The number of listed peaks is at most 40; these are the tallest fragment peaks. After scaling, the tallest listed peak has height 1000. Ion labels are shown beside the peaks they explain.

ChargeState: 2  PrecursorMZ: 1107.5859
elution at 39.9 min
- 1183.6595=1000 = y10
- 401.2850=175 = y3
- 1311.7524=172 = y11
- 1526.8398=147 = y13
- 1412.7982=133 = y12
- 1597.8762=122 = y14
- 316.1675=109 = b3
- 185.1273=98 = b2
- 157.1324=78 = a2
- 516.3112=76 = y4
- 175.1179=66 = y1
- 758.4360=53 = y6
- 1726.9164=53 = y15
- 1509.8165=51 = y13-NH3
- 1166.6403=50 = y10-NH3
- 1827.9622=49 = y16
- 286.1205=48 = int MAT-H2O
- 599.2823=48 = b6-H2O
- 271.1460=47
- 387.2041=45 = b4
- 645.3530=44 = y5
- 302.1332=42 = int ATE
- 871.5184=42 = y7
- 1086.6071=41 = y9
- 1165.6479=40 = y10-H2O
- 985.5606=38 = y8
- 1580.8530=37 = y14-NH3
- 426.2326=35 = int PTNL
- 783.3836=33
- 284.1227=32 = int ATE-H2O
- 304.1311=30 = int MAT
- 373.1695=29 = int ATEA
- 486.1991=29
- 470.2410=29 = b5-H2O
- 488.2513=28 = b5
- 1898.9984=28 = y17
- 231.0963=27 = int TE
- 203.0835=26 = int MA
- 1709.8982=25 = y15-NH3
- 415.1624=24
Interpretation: AIMATEANTKPTNLIEDILR
Match confidence: confident
Modified residues: none; Molecular formula: C95H164N26O32S; Monoisotopic mass: 2213.1726 Da; Matched intensity: 96%; Organism: Flavobacterium johnsoniae

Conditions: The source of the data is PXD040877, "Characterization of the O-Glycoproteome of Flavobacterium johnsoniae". Species: Flavobacterium johnsoniae UW101. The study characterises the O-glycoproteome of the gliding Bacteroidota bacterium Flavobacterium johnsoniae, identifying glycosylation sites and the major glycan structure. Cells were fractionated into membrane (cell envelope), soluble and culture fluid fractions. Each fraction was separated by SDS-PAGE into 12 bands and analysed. The protease used was trypsin. Acquisition instrument: Orbitrap Fusion Lumos.